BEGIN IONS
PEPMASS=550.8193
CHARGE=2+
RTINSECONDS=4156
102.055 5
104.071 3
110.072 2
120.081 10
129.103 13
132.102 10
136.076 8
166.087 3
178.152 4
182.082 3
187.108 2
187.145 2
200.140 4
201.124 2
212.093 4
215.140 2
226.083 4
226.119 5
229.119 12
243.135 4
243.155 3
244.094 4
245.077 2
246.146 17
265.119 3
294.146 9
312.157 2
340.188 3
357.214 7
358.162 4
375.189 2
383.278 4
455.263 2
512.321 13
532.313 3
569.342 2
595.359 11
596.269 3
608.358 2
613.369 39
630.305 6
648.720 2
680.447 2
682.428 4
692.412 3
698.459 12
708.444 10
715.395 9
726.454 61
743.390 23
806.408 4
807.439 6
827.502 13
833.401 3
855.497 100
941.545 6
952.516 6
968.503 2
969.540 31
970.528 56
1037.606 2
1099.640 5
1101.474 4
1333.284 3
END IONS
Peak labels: y1 +I 132.10 | y2 +N 246.15 | y3 +E 375.19 | b3 +RLL 383.28 | b4 +E 512.32 | b5 +T 613.37 | b6 +L 726.45 | b7 +E 855.50 | b8 +N 969.54 | y2-NH3 229.12 | y3-NH3 358.16 | b5-H2O 595.36 | b6-H2O 708.44 | b8-NH3 952.52 | a6 698.46 | a7 827.50 | a8 941.55 | internal-TL-CO 187.15 | internal-TL 215.14 | internal-EN-H2O 226.08 | internal-LE 243.14 | internal-EN 244.09 | imm(E) 102.06
Shortlist:
- RLLETLENI | firm
Mods: none | Share of listed intensity explained: 61% | Bonds covered: 6 of 8 | Source protein: Adhesion G-protein coupled receptor F1 (ADGRF1, Q5T601) | Protein positions: 403-411 | Species: Homo sapiens | Precursor neutral mass: 1099.624 Da

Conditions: The biological material was derived from Homo sapiens. HLA class I complexes immunoprecipitated with W6/32 antibody, eluted with acetic acid, peptides separated on ProSwift RP-1S into two pooled fractions (even/odd), label-free, Orbitrap Fusion Lumos. No protease was used to prepare these peptides. Spectra were acquired on Orbitrap Fusion Lumos.